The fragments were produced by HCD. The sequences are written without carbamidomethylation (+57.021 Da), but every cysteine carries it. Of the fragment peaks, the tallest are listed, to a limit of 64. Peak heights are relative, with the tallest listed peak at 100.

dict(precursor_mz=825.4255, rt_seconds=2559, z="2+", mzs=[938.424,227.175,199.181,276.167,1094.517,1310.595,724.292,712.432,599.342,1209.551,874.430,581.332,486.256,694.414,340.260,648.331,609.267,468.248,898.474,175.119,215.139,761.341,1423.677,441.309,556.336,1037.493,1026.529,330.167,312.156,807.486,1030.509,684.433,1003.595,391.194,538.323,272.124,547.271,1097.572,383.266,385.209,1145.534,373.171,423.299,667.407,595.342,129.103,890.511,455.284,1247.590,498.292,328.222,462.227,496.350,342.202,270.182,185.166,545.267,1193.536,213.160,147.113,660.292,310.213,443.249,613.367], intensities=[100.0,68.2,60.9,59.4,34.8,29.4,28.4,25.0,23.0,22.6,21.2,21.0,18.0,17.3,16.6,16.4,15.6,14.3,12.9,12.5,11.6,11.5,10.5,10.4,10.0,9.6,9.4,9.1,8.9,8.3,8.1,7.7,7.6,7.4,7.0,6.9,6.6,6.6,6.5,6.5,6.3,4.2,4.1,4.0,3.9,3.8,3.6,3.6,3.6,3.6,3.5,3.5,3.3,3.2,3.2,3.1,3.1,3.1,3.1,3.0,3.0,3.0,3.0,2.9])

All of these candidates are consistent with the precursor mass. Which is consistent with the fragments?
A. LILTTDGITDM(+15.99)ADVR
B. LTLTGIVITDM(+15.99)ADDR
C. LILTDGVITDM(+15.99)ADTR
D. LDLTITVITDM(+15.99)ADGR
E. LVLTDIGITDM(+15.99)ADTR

LILTDGVITDM(+15.99)ADTR, listed as C. b and y ions with a match: 7 for A, 3 for B, 17 for C, 5 for D and 9 for E.

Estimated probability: 0.99
Fragment matches:
175.119 → y1
185.166 → int VI-CO
199.181 → a2
213.160 → int VI
215.139 → int LT
227.175 → b2
270.182 → int GVI
272.124 → int DGV
276.167 → y2
310.213 → int ILT-H2O
312.156 → int LTD-H2O
328.222 → int ILT
330.167 → int LTD
340.260 → b3
373.171 → int TDGV
385.209 → int DGVI
391.194 → y3
423.299 → b4-H2O
441.309 → b4
443.249 → int ILTD
462.227 → y4
538.323 → b5-H2O
545.267 → y5-CH4SO
556.336 → b5
595.342 → b6-H2O
609.267 → y5
660.292 → y6-CH4SO
684.433 → a7
694.414 → b7-H2O
712.432 → b7
724.292 → y6
761.341 → y7-CH4SO
874.430 → y8-CH4SO
938.424 → y8
1037.493 → y9
1094.517 → y10
1209.551 → y11
1310.595 → y12
1423.677 → y13